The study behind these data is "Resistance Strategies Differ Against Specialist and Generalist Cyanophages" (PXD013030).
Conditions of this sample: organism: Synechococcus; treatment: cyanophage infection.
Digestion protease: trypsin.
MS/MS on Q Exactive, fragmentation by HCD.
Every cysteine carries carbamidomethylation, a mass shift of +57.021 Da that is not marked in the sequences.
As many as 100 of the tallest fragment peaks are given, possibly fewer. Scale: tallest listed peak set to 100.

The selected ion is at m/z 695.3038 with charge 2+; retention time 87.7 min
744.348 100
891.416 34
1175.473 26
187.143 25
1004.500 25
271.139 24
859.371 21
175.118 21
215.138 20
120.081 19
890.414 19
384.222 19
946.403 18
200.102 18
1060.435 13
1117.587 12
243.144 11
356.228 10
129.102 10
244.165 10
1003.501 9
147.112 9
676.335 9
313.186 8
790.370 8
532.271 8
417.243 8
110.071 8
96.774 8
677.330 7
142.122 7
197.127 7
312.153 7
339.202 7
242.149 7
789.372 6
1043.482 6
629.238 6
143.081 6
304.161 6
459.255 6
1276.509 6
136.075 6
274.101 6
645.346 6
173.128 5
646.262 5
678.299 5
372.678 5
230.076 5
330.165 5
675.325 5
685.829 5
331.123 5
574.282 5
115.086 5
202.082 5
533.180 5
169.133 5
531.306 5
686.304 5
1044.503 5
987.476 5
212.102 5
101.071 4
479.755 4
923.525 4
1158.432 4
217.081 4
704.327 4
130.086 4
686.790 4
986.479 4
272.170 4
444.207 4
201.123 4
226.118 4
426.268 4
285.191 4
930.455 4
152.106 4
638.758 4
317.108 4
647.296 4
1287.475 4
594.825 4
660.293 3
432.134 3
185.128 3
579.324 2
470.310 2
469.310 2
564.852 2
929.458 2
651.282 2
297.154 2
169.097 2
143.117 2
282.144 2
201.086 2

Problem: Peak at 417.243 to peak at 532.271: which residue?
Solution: The match is aspartate (D): gap 115.028, residue mass 115.027.

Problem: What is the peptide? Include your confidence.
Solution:
1. LTDNSDPDDLER | good

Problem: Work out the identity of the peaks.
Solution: y1 = 175.12 | y2 = 304.16 | y3 = 417.24 | y4 = 532.27 | y5 = 647.30 | y6 = 744.35 | y6(2+) = 372.68 | y7 = 859.37 | y8 = 946.40 | y9 = 1060.44 | y10 = 1175.47 | y11 = 1276.51 | y11(2+) = 638.76 | b2 = 215.14 | b3 = 330.17 | b4 = 444.21 | b6 = 646.26 | b2-18 = 197.13 | b3-18 = 312.15 | b6-17 = 629.24 | a2 = 187.14 | prec-18(2+) = 686.30 | prec-17(2+) = 686.79 | int(DNS) = 317.11 | int(TDN) = 331.12 | int(DNSD) = 432.13

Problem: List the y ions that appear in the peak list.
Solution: y1, y2, y3, y4, y5, y6, y7, y8, y9, y10 and y11.

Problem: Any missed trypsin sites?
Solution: No missed cleavages.

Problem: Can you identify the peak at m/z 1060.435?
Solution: It is y9 at m/z 1060.435: the last 9 residues (NSDPDDLER), charge 1+.

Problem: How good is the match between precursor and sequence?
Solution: Calc. m/z 695.3101, error -9.0 ppm.